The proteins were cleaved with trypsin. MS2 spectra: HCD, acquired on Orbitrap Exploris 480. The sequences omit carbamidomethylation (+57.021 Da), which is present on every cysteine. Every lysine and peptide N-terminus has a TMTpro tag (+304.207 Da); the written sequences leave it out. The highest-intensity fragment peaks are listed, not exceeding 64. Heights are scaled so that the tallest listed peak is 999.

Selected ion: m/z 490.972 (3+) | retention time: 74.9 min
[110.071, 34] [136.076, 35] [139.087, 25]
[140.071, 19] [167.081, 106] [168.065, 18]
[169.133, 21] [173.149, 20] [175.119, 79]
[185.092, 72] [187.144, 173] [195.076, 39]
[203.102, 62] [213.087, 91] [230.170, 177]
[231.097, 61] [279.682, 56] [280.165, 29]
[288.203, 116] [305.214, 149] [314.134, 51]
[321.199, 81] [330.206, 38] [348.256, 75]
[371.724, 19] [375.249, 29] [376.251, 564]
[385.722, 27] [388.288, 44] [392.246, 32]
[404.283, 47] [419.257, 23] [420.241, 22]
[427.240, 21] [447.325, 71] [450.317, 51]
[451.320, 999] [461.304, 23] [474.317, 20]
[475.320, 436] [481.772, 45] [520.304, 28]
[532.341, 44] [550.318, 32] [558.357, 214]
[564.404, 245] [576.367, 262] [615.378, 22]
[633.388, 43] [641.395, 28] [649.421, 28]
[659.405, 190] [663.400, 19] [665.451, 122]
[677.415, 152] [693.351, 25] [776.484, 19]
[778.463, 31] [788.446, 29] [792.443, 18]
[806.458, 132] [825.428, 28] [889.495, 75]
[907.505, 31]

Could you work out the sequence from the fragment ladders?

With m/z 490.972 and charge 3+, the precursor has a neutral mass of 1469.894 Da.

y ions read from the C-terminal end; the starting point is water plus a proton (19.018):
y1 451.320: +432.302 = K(+304.21)
y2 564.404: +113.084 = L/I
y3 665.451: +101.047 = T
Intact peptide (MH+) less the final y ion: 805.45 = residues left unassigned

The b-ion series, read from the N-terminus, with a start of 1.007 (one proton):
b1 376.251: +375.244 = A with the terminal +304.21
b2 475.320: +99.069 = V
b3 576.367: +101.047 = T
b4 677.415: +101.048 = T
b5 806.458: +129.043 = E
b6 907.505: +101.047 = T
MH+ - H2O - last b ion: 545.39 = a gap that may be K(+304.21) + L/I (this step gives no order)

Peptide matched to the spectrum: AVTTETIK, computed mass 1469.895 Da. Note that the steps do not separate L from I.

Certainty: high
Fragment matches:
- TT-H2O internal, 185.092
- TT internal, 203.102
- TE-H2O internal, 213.087
- TE internal, 231.097
- whole tag, 305.214
- a1, 348.256
- b1, 376.251
- a2, 447.325
- y1, 451.320
- b2, 475.320
- b3-H2O, 558.357
- y2, 564.404
- b3, 576.367
- a4, 649.421
- b4-H2O, 659.405
- y3, 665.451
- b4, 677.415
- y4-H2O, 776.484
- a5, 778.463
- b5-H2O, 788.446
- b5, 806.458
- b6-H2O, 889.495
- b6, 907.505